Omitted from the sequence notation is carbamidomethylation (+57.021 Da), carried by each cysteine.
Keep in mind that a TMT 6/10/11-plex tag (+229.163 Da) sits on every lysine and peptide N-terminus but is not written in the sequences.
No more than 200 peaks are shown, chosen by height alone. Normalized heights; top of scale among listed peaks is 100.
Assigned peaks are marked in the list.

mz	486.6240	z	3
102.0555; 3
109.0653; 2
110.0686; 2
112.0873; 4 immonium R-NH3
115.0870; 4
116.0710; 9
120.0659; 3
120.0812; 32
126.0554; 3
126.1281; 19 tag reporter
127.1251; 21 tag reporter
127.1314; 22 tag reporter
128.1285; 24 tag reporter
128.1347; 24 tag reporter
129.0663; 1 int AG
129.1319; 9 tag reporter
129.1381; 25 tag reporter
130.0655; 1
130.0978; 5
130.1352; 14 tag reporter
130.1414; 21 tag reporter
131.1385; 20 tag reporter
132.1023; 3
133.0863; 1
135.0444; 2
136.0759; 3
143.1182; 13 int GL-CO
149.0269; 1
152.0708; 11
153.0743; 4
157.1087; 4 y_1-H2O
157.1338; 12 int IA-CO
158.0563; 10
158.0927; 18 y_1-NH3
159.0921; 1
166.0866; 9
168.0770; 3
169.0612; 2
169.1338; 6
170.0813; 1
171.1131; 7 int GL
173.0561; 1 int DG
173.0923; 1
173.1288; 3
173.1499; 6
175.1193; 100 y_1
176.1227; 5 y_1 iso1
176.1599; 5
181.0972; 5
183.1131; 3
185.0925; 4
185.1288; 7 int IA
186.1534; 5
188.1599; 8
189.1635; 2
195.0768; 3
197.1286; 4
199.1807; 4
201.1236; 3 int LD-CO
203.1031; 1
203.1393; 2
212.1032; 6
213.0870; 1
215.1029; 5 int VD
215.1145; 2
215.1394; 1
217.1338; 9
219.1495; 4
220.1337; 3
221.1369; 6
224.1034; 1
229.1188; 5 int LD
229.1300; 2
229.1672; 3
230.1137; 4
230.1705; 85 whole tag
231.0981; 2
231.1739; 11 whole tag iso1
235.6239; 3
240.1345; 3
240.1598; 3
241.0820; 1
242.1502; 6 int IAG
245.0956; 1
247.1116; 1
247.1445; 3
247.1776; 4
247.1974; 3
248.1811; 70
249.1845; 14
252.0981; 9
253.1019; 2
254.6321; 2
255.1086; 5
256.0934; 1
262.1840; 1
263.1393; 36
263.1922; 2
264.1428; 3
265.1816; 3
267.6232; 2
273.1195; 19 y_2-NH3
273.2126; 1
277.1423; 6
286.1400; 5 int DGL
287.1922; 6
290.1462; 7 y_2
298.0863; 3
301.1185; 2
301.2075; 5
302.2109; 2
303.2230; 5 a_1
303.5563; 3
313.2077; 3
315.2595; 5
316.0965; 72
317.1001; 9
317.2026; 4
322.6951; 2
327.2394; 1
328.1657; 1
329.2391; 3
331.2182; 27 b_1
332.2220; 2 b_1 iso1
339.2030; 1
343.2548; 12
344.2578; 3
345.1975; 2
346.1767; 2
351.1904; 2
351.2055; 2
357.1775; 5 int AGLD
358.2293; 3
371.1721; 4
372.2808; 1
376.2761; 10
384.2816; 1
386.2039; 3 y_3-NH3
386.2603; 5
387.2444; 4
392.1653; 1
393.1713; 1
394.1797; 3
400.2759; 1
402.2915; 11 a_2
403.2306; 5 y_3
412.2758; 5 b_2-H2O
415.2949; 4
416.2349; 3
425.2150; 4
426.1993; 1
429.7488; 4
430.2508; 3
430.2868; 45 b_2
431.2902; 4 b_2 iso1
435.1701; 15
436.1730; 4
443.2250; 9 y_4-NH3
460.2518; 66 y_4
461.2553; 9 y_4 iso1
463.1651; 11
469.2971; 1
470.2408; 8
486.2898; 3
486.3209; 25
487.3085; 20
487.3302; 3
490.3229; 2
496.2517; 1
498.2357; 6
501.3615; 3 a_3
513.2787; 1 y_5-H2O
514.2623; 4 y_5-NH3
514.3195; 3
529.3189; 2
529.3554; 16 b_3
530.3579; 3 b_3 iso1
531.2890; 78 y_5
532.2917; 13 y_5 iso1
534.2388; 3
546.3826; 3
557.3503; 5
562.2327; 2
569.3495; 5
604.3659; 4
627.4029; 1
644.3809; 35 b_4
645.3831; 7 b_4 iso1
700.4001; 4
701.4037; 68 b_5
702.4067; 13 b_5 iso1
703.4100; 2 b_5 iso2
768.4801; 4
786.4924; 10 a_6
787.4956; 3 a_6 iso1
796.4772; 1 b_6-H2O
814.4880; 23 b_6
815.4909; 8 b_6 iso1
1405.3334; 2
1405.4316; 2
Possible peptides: {"TVVDGLIAGLDR": "firm, 99%"}
Modifications: only the fixed ones
Elemental formula: C61[13C]4H113N16[15N]O20
Calculated mass: 1456.8452 Da
Error: +3.4 ppm
Intensity explained: 57%
Backbone bonds with an ion: 11 of 11
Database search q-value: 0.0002
Species: Emiliania huxleyi
Precursor neutral mass: 1456.850 Da

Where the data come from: Species of origin: Emiliania huxleyi. Digest: trypsin. Fragment spectra were generated by HCD and measured on Q Exactive HF.